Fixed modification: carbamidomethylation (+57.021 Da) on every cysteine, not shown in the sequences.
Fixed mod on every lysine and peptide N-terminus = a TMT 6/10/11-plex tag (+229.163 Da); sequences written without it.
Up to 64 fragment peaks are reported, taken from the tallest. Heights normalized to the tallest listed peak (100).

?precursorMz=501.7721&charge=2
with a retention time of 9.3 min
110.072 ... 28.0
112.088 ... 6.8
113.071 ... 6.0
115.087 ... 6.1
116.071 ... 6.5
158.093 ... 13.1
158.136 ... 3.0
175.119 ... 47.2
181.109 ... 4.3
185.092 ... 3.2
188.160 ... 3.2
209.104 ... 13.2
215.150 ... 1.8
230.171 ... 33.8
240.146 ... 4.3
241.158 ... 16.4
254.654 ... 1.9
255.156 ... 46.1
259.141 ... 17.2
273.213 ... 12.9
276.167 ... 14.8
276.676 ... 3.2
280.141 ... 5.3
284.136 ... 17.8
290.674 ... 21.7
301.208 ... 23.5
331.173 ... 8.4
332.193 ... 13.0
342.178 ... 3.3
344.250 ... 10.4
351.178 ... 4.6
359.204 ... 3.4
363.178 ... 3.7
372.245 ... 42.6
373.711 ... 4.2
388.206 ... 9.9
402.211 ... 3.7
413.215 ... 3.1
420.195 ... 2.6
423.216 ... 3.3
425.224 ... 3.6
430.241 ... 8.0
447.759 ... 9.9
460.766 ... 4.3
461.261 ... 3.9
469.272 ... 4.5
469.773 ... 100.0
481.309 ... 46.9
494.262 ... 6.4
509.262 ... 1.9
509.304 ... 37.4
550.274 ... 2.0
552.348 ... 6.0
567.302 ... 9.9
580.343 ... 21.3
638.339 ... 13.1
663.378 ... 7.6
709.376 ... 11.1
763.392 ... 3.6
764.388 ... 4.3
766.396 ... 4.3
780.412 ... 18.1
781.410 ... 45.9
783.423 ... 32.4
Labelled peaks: y(1) +R 175.12, y(2) +T 276.17, b(1) +A 301.21, b(2) +A 372.25, b(3) +H 509.30, b(4) +A 580.34, b(4)++ 290.67, y(1)-NH3 158.09, y(2)-NH3 259.14, y(3)-CH4SO 359.20, y(4)-CH4SO 430.24, y(5)-CH4SO 567.30, y(6)-CH4SO 638.34, b(5)-CH4SO 663.38, a(1) 273.21, a(2) 344.25, a(3) 481.31, a(4) 552.35, prec-CH4SO++ 469.77, internal AHA 280.14, imm. H 110.07, imm. R-NH3 112.09, whole tag 230.17
Hits:
* AAHAM(ox)TR	99%
Modifications: oxidation on M5
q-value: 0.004
Protein: Tropomodulin-4 (Tmod4, Q9JLH8)
Position in protein: 328-334
Protein's organism: Mus musculus
Stretches of unproven order: none

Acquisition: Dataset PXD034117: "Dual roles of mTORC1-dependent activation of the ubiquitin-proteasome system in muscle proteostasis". The sample was prepared from Mus musculus. Experimental condition: material: skeletal muscle. Digestion was done with trypsin. Recorded on Q Exactive HF.